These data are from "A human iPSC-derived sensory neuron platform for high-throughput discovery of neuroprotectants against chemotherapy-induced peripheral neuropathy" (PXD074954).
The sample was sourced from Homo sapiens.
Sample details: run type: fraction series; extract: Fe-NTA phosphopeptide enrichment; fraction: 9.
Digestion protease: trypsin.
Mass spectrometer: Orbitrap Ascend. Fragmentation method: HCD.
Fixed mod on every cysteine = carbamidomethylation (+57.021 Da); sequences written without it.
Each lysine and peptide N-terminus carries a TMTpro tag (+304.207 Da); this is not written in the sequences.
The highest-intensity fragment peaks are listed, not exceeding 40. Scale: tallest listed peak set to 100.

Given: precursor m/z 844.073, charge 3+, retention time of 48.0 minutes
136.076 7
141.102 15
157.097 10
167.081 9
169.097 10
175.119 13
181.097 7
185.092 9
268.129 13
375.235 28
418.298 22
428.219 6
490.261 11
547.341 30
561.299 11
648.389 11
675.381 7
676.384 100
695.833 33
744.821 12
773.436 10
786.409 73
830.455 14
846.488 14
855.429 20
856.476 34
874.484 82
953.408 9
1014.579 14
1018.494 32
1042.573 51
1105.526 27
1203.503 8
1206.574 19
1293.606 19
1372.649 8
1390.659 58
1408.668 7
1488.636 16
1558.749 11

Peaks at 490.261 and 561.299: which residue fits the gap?
Between the peaks lies a gap of 71.038, matching alanine (A), for which the residue mass is 71.037.

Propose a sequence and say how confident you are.
LEEPTPAPSTSYS[Phospho]PQADSLR
P(correct): 99%
Other contenders: none

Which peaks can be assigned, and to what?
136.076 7 Y immonium
141.102 15 internal PA-CO
157.097 10 internal PS-CO
167.081 9 internal PS-H2O
169.097 10 internal PA
175.119 13 y1
181.097 7 unassigned
185.092 9 internal PS
268.129 13 unassigned
375.235 28 y3
418.298 22 b1
428.219 6 y8-H3PO4²⁺
490.261 11 y4
547.341 30 b2
561.299 11 y5
648.389 11 a3
675.381 7 unassigned
676.384 100 b3
695.833 33 y13-H3PO4²⁺
744.821 12 y13²⁺
773.436 10 b4
786.409 73 y7
830.455 14 unassigned
846.488 14 a5
855.429 20 y8-H3PO4
856.476 34 b5-H2O
874.484 82 b5
953.408 9 y8
1014.579 14 a7
1018.494 32 y9-H3PO4
1042.573 51 b7
1105.526 27 y10-H3PO4
1203.503 8 y10
1206.574 19 y11-H3PO4
1293.606 19 y12-H3PO4
1372.649 8 unassigned
1390.659 58 y13-H3PO4
1408.668 7 unassigned
1488.636 16 y13
1558.749 11 y15-H3PO4

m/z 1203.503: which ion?
For m/z 1203.503, the assignment is y10: the last 10 residues (SYSPQADSLR), charge 1+.